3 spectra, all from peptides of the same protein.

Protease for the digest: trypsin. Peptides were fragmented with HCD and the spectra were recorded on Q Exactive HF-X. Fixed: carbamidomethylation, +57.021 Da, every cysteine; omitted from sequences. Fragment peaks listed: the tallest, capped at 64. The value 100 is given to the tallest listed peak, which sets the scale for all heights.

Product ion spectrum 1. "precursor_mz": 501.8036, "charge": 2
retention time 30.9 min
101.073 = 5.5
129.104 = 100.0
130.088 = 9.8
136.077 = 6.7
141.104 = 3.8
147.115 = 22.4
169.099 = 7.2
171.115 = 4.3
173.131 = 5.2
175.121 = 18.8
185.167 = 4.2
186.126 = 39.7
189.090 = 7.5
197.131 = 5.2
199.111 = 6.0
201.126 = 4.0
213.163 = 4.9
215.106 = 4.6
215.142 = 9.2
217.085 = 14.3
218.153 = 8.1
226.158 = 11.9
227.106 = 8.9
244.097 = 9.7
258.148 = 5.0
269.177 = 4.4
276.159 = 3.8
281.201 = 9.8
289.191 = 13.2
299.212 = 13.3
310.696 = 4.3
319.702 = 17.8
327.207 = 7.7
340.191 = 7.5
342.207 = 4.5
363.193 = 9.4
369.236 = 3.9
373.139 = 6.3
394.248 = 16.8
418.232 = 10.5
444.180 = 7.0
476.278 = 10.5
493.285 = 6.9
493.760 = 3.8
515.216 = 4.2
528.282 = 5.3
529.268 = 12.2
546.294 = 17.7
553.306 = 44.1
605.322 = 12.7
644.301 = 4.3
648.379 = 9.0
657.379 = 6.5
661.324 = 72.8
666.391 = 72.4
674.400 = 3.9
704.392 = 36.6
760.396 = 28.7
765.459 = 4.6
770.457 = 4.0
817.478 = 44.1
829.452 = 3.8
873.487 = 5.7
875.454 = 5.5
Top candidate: GKIVELSEK [confident]
Peaks accounted for: 129.10 y_1-H2O | 130.09 y_1-NH3 | 147.12 y_1 | 169.10 b_2-NH3 | 186.13 b_2 | 258.15 y_2-H2O | 276.16 y_2 | 281.20 b_3-H2O | 299.21 b_3 | 342.21 int IVE | 363.19 y_3 | 476.28 y_4 | 493.29 prec-NH3++ | 605.32 y_5 | 704.39 y_6 | 817.48 y_7

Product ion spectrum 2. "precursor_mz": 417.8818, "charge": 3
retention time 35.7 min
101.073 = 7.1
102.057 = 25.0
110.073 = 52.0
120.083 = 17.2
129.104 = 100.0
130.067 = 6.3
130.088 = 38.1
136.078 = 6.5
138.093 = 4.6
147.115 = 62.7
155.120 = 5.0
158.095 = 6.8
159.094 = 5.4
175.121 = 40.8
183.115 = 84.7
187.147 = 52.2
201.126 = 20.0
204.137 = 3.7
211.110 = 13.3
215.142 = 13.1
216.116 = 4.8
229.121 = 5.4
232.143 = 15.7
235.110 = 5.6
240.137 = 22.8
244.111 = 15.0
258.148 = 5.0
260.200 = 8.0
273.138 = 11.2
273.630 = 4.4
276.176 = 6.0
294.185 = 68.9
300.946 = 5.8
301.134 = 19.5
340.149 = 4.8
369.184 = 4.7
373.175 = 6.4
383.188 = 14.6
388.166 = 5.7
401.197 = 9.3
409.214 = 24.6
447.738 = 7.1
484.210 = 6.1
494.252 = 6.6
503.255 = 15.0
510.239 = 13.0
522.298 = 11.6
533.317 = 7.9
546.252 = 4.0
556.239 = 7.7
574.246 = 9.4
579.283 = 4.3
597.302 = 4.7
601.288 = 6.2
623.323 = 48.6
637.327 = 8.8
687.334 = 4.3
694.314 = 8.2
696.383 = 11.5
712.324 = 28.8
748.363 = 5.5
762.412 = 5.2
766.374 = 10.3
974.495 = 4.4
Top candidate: EVEKEDLDFK [confident]
Peaks accounted for: 102.06 a_1 | 120.08 immonium F | 129.10 y_1-H2O | 130.09 y_1-NH3 | 147.12 y_1 | 201.13 a_2 | 211.11 b_2-H2O | 229.12 b_2 | 276.18 y_2-H2O | 294.19 y_2 | 373.18 int KED | 409.21 y_3 | 447.74 y_7++ | 503.26 y_8-H2O++ | 522.30 y_4 | 597.30 b_5-H2O | 637.33 y_5 | 712.32 b_6-H2O | 748.36 y_6-H2O | 766.37 y_6

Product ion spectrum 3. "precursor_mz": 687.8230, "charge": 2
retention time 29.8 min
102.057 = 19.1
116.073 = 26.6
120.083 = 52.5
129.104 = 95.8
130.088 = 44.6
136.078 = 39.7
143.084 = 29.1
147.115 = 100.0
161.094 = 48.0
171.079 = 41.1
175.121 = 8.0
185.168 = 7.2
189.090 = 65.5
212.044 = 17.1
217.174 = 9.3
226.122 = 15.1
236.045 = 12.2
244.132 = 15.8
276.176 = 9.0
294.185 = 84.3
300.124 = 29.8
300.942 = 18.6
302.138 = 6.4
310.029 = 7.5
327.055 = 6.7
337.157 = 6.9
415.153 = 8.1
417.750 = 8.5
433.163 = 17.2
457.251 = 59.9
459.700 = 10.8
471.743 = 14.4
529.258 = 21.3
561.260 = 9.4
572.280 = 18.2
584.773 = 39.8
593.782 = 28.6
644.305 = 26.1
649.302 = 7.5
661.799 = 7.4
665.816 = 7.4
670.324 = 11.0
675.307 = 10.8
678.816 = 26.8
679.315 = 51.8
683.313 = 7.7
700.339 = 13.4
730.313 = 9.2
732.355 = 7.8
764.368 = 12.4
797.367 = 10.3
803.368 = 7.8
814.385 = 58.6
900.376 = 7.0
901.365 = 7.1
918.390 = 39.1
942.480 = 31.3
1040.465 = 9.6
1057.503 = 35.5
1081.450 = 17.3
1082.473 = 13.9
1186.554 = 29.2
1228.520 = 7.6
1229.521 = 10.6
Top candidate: STEDKNQDYFK [confident]
Peaks accounted for: 102.06 immonium E | 120.08 immonium F | 129.10 y_1-H2O | 130.09 y_1-NH3 | 136.08 immonium Y | 147.12 y_1 | 161.09 a_2 | 171.08 b_2-H2O | 189.09 b_2 | 244.13 int DK | 276.18 y_2-H2O | 294.19 y_2 | 300.12 b_3-H2O | 415.15 b_4-H2O | 433.16 b_4 | 457.25 y_3 | 459.70 b_8++ | 471.74 y_7++ | 529.26 y_8++ | 561.26 b_5 | 572.28 y_4 | 584.77 y_9-H2O++ | 593.78 y_9++ | 644.31 y_10++ | 675.31 b_6 | 678.82 prec-H2O++ | 683.31 y_5-NH3 | 700.34 y_5 | 803.37 b_7 | 814.39 y_6 | 900.38 b_8-H2O | 901.37 b_8-NH3 | 918.39 b_8 | 942.48 y_7 | 1057.50 y_8 | 1081.45 b_9 | 1186.55 y_9 | 1228.52 b_10 | 1229.52 b_10 13C

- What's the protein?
  DNA mismatch repair protein MutL (mutL, A0AAW9K099, Carnobacterium maltaromaticum).

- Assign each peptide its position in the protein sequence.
  GKIVELSEK (2-10), EVEKEDLDFK (222-231), STEDKNQDYFK (389-399).

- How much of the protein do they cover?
  30 of the 707 residues, or 4%.